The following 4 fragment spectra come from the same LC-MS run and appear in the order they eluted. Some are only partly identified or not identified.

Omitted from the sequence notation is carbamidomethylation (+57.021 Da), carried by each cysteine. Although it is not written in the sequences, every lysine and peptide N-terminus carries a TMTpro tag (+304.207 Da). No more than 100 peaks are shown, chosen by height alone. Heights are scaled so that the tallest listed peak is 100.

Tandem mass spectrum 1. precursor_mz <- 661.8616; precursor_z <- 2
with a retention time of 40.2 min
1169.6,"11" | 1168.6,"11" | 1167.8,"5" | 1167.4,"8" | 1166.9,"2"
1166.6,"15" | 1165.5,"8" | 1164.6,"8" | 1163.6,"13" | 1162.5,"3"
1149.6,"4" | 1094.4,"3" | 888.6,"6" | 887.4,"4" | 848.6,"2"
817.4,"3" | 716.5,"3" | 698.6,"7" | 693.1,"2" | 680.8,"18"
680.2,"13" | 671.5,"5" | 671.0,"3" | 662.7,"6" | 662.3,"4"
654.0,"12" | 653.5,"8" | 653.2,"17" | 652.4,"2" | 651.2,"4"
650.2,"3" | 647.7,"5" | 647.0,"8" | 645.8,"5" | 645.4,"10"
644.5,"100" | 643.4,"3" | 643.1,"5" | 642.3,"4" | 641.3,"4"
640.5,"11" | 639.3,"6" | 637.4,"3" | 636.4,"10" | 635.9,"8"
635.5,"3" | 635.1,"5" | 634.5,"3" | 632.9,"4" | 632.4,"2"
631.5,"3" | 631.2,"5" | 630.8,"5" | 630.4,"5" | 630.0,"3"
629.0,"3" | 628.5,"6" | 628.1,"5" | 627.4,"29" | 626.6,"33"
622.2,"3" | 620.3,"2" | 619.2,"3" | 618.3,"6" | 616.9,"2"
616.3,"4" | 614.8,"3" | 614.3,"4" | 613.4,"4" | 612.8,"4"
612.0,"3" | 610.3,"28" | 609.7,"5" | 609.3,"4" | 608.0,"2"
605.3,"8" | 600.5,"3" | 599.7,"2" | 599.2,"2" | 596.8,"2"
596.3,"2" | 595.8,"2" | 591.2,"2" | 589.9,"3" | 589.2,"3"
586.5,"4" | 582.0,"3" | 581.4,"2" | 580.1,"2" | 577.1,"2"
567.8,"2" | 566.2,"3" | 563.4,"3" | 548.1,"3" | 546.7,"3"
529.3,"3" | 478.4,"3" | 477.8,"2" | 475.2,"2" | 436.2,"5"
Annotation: none made
Rank 1: no peptide assigned
Neutral mass: 1321.709 Da

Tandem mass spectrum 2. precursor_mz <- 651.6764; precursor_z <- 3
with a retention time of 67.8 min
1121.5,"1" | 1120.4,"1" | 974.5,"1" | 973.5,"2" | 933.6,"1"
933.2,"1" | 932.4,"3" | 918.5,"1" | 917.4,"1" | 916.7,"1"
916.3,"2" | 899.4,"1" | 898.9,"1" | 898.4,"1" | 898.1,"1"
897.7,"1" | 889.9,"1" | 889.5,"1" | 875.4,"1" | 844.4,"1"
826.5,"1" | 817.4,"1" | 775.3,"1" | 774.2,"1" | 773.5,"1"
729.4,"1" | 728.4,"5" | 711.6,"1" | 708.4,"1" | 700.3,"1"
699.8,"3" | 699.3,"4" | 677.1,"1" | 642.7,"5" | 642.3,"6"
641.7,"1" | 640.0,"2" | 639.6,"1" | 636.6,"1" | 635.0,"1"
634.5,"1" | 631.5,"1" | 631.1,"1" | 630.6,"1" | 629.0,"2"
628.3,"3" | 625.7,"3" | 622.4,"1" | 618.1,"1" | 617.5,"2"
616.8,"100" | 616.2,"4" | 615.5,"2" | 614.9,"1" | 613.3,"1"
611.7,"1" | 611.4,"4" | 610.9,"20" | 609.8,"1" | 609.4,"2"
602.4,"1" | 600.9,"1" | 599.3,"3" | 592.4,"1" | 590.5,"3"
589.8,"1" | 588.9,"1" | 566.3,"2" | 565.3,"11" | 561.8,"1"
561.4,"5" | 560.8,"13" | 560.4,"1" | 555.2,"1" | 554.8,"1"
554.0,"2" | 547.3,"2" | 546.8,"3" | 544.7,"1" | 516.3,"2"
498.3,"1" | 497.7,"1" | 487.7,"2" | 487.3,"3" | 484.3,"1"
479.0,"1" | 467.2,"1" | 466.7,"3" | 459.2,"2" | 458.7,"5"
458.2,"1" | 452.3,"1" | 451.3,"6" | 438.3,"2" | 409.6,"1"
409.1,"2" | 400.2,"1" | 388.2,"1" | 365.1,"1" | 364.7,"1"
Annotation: none made
Rank 1: no reliable match
Neutral mass: 1952.007 Da

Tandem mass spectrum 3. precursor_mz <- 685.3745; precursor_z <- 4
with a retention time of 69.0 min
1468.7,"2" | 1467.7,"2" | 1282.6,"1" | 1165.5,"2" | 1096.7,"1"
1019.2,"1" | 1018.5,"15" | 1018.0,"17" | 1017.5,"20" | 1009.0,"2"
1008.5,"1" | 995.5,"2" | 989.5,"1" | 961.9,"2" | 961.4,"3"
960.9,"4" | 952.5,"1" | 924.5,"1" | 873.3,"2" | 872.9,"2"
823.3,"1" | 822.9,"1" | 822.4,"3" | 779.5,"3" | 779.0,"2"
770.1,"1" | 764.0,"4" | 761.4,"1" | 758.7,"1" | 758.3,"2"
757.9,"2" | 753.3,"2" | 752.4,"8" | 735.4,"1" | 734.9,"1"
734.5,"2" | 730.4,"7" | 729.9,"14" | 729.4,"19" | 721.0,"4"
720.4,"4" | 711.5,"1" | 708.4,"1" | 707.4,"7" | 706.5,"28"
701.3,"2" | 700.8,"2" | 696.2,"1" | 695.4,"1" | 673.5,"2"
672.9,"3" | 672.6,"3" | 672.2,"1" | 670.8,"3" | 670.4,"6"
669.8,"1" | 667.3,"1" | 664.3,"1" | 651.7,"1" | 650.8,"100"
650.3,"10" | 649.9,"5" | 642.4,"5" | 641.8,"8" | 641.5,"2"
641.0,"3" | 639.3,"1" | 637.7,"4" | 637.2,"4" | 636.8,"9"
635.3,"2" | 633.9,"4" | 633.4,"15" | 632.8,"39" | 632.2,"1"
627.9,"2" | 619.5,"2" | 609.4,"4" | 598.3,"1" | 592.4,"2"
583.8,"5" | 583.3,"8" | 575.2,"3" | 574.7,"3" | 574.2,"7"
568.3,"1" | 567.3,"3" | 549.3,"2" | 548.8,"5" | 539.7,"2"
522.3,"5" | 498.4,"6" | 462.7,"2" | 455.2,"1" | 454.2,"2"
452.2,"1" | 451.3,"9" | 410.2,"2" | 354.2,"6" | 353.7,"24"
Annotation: none made
Rank 1: unassigned
Neutral mass: 2737.469 Da

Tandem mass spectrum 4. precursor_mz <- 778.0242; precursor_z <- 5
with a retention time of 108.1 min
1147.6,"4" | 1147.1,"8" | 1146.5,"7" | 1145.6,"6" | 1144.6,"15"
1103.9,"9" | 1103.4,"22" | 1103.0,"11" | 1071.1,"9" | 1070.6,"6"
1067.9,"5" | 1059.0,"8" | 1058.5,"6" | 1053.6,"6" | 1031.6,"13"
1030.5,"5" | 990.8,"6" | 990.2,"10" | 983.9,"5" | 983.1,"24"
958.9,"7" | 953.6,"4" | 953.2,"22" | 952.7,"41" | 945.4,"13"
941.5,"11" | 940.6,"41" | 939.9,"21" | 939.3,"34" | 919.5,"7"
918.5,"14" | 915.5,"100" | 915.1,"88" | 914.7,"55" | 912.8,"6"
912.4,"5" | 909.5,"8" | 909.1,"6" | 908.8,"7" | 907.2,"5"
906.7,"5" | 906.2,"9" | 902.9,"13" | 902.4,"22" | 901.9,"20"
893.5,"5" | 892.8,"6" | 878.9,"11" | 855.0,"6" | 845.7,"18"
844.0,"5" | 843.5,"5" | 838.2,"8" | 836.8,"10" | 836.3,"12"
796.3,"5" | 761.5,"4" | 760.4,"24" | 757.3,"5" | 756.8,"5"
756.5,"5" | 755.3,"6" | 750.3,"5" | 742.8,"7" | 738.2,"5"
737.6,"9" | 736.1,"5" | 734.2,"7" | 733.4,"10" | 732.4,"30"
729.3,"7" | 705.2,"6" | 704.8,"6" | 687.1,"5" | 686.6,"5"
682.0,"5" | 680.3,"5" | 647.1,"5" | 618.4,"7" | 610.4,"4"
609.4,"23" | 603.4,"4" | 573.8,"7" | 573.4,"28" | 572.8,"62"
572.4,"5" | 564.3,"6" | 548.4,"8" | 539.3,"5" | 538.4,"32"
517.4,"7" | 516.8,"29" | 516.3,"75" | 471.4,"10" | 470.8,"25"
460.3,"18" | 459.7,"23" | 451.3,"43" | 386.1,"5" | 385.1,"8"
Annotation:
451.3	y1
470.8	y6²⁺
516.3	b6²⁺
538.4	y2
539.3	y2 13C
572.8	b7²⁺
609.4	y3
610.4	y3 13C
618.4	b3
732.4	b4
733.4	b4 13C
843.5	y5
915.1	y22³⁺
918.5	b5
919.5	b5 13C
940.6	y6
941.5	y6 13C
952.7	y23³⁺
983.1	y16²⁺
990.2	y24³⁺
1031.6	b6
1053.6	y7
1144.6	b7
1145.6	b7 13C
Rank 1: ELANWLIPDWELHPESVEAVTVLPSFASK
P(correct): 99%
Close rivals: nothing close
Mods: only the fixed ones; Calculated mass: 3885.0850 Da; Precursor mass error: -0.1 ppm; Neutral mass: 3885.085 Da

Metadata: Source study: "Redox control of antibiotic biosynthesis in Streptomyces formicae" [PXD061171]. Species of origin: Streptomyces formicae. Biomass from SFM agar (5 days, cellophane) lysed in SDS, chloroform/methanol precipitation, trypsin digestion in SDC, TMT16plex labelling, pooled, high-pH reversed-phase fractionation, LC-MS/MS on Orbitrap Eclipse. The sample: material: whole-cell biomass; medium: SFM agar; time: 5 days growth. Peptides were generated by digestion with trypsin. Fragmentation by CID; spectra measured on Orbitrap Eclipse. Fragment tolerance: 0.5 m/z.